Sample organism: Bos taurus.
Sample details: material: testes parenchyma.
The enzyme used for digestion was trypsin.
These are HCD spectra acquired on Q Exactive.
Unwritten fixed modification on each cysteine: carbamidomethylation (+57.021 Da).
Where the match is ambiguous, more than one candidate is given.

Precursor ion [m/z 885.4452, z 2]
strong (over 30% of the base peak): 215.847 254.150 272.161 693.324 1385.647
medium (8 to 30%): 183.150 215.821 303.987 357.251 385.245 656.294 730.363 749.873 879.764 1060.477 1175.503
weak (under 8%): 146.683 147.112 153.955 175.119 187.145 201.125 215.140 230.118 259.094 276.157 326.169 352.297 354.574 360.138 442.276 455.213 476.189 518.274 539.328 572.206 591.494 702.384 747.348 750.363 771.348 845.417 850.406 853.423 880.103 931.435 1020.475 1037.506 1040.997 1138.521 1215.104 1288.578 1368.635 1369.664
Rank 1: ASLLPIDESNPDLEEK (almost certain, 99%)
Mods: none | Chemical formula: C76H124N18O30 | Precursor error: +1.6 ppm | Explained intensity: 66% | Bonds covered: 10 of 15 | Source protein: Activating transcription factor 7 interacting protein (ATF7IP, A0A3Q1M7L9) | Location: 429-444 | Protein's organism: Bos taurus
Annotated peaks: 147.11 (y1) | 201.13 (int(SL)) | 254.15 (b3-H2O) | 259.09 (int(EE)) | 272.16 (b3) | 276.16 (y2) | 326.17 (int(PID)) | 357.25 (a4) | 385.25 (b4) | 455.21 (int(PIDE)) | 518.27 (y4) | 693.32 (y12++) | 730.36 (y6) | 749.87 (y13++) | 931.44 (y8) | 1060.48 (y9) | 1175.50 (y10) | 1288.58 (y11) | 1368.64 (y12-NH3) | 1385.65 (y12)